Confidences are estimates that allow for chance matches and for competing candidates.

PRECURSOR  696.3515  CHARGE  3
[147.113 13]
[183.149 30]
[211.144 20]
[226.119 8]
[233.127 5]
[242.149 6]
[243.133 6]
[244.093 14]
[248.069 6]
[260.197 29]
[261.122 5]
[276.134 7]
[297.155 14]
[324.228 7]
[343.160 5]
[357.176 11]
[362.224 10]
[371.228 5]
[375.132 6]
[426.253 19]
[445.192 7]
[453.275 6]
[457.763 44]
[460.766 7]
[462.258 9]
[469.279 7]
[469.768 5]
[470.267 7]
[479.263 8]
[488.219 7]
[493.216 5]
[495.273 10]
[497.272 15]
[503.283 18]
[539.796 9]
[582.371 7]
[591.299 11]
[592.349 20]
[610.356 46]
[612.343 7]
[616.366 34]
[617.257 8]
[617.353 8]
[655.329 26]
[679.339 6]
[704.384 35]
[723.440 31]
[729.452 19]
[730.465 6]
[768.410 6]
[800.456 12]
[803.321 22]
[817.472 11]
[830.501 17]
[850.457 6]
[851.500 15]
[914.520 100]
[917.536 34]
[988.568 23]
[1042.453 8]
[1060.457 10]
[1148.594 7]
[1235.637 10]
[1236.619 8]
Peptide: MGGEIEADLSGIPIIESDIK
Chance of being right: 90%
PTMs: none
Precursor error: -8.5 ppm
Explained intensity: 41%
Bonds covered: 12 of 19
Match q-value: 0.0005
Protein's organism: Psylliodes chrysocephalus
Precursor neutral mass: 2086.033 Da
Fragment assignments: y8 914.520, y8^2+ 457.763, y6 704.384, y2 260.197, internal PIIESD 655.329, b8 803.321, internal GGE 244.093, y1 147.113, internal GGEI 357.176, y5 591.299, y7 817.472, b11 1060.457, y4 462.258, b11-18 1042.453, b6 617.257, b5 488.219, internal IESD 445.192, internal IPI 324.228, b4 375.132, internal LSGI 371.228

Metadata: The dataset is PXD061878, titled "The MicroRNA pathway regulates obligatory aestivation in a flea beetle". Derived from Psylliodes chrysocephalus. Sample conditions: material: whole body, adult females (pool of 4). The proteins underwent trypsin digestion. Note that the data were acquired on Q Exactive with HCD fragmentation.